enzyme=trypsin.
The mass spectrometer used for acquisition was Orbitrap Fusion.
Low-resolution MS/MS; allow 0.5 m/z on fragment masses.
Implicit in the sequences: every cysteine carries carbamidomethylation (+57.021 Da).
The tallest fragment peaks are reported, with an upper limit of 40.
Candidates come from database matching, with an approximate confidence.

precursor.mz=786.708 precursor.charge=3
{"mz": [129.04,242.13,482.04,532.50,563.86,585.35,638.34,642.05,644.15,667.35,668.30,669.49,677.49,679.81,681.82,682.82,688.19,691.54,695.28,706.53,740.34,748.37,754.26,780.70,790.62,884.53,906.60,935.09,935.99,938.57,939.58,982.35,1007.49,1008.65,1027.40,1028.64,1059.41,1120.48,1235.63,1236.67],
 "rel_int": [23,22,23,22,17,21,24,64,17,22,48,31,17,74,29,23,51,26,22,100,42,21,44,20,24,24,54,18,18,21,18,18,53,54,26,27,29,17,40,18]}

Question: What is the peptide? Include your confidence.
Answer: IQTM[Oxidation]TTSDTKDITGTVDEVMR (0.99)

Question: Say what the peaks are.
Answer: 748.37 = y6; 906.60 = y8 +GT; 1007.49 = y9 +T; 1120.48 = y10 +I; 1235.63 = y11 +D; 790.62 = y14++ +DTK; 884.53 = y16++ +TS; 935.09 = y17++ +T; 1008.65 = y18++ +M[Oxidation]; 1059.41 = y19++ +T; 706.53 = y19+++; 242.13 = b2 +IQ; 1027.40 = b19++; 780.70 = precursor-H2O+++; 1236.67 = y11 iso1

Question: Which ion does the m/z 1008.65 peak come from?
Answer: Peak m/z 1008.65 -> y18++: the last 18 residues (MTTSDTKDITGTVDEVMR), charge 2+.

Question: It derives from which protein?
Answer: 4-hydroxy-3-methylbut-2-en-1-yl diphosphate synthase (ferredoxin), chloroplastic (ISPG, F4K0E8), residues 105 to 125 (shared; other genes: 2).

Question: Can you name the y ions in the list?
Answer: y6, y8, y9, y10, y11, y14, y16, y17, y18 and y19.